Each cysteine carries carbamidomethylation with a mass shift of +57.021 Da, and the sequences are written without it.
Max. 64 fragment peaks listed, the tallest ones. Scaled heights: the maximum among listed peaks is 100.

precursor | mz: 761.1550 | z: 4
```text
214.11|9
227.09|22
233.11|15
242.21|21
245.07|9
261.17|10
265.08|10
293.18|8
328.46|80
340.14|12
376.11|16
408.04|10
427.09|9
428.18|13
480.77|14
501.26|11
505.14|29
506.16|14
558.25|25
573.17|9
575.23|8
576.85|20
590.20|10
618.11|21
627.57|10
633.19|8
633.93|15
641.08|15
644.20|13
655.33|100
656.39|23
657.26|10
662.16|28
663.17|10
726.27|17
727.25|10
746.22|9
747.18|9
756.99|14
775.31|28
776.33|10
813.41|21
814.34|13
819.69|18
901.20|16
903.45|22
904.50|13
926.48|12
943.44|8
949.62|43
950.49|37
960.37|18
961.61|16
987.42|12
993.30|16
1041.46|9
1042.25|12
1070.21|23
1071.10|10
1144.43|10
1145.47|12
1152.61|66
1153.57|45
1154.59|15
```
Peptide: KLADFSLQGPSPYDEIKPEISAPGVNIR
Match probability: 99%
Runners-up: none
PTMs: none; Monoisotopic mass: 3040.5870 Da; Intensity explained: 60%; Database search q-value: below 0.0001; Source protein: Bacillopeptidase F (bpr, P16397); Neutral mass: 3040.591 Da; Residues the ladder does not order: K1-L2, A3-D4, S6-L7, P10-S11, D14-K17, P18-E19, V25-R28
Fragment assignments: 214.11 is a2, 242.21 is b2, 328.46 is y6^2+, 428.18 is b4, 480.77 is b9^2+, 501.26 is y4, 558.25 is y5, 575.23 is b5, 576.85 is y11^2+, 655.33 is y6, 656.39 is y6 iso1, 726.27 is y7, 727.25 is y7 iso1, 775.31 is b7, 776.33 is b7 iso1, 813.41 is y8, 814.34 is y8 iso1, 819.69 is y15^2+, 901.20 is y16^2+, 903.45 is b8, 904.50 is b8 iso1, 926.48 is y9, 943.44 is b9-17, 949.62 is y17^2+, 960.37 is b9, 1041.46 is y19^2+, 1070.21 is y20^2+, 1152.61 is y11, 1153.57 is y11 iso1

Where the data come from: The analysed material came from Bacillus subtilis subsp. subtilis NCIB 3610 = ATCC 6051 = DSM 10. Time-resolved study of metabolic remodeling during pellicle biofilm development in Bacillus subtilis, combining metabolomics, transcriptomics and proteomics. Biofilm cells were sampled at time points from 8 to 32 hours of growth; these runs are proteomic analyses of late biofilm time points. Sample conditions: strain: NCIB 3610; material: pellicle biofilm cells; time: 28 h. Peptides were produced with trypsin as the protease. Dissociation method: HCD. Fragment masses are of low resolution, good to about 0.5 m/z.